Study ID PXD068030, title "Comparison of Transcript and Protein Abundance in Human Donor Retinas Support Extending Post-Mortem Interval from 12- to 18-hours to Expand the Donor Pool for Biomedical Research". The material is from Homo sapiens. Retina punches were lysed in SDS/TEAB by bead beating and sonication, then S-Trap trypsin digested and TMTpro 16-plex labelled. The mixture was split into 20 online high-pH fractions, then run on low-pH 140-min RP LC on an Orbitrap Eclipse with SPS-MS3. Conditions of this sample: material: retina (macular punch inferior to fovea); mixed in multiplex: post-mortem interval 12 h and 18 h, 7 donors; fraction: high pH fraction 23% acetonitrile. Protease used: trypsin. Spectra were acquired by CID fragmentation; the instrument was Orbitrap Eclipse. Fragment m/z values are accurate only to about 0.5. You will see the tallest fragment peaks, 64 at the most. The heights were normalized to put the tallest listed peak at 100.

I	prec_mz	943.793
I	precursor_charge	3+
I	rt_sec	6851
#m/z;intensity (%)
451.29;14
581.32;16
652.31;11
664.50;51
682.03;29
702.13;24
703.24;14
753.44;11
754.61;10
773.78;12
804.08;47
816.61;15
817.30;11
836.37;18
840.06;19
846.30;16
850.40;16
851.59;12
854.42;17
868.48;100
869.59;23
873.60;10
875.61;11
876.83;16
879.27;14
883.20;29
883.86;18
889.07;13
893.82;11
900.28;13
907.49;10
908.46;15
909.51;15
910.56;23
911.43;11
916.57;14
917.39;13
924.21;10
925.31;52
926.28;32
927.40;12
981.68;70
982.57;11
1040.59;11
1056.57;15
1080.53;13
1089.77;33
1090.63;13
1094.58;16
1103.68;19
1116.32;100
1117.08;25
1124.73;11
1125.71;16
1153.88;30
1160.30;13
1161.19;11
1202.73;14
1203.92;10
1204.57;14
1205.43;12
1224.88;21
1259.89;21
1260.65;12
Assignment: [TMTpro]-QVEVDAQQC[Carbamidomethyl]MLEILDTAGTEQF (90%)
Modifications: a TMTpro tag on the N-terminus and carbamidomethylation on C9
Elemental formula: C114[13C]7H194N28[15N]2O43S2
Monoisotopic mass: 2828.3533 Da
Explained intensity: 41%
Bonds covered: 9 of 21
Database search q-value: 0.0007
Observed mass: 2828.357 Da
Peaks accounted for: 581.32 y5 | 652.31 y6 | 753.44 y7 | 804.08 b11^2 | 850.40 y8-H2O | 868.48 y8 or b12^2 | 875.61 b5 | 925.31 b13^2 | 981.68 b14^2 or y9 | 1056.57 b7-H2O | 1089.77 b16^2 | 1094.58 y10 | 1116.32 b17-H2O^2 | 1153.88 b18^2 | 1202.73 b8 | 1203.92 b8 M+1